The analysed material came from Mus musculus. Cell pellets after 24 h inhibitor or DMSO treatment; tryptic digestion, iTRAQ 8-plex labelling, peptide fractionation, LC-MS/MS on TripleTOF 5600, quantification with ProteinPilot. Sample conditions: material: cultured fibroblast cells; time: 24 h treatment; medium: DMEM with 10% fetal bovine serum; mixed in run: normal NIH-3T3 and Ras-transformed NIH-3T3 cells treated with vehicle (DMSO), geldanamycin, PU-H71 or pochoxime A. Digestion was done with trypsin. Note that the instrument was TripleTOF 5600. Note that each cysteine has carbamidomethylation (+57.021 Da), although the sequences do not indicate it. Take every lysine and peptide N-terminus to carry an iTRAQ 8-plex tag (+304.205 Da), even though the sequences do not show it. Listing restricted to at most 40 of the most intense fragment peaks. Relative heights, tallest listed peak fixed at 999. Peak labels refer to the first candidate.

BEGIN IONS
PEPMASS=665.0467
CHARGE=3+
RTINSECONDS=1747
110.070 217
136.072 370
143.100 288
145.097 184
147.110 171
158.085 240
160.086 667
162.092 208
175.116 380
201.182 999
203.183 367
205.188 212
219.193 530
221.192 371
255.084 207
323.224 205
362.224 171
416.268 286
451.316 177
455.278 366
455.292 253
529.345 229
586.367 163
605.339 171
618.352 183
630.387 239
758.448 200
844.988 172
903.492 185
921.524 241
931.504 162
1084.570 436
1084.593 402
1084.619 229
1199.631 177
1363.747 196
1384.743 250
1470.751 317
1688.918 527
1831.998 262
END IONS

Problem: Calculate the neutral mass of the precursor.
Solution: The neutral mass is 1992.118 Da, from (m/z − 1.00728) × 3.

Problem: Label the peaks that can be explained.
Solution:
175.116: y1
416.268: y4
455.278: b3++
529.345: y5
618.352: b5++
630.387: y6
758.448: y7
903.492: y8-H2O
921.524: y8
1084.570: y9
1363.747: b6

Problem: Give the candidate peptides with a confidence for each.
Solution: GKDYYQTLGLAR, 99%

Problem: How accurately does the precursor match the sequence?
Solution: Calculation gives m/z 665.0491, hence an error of -3.6 ppm.

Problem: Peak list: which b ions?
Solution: b3, b5 and b6.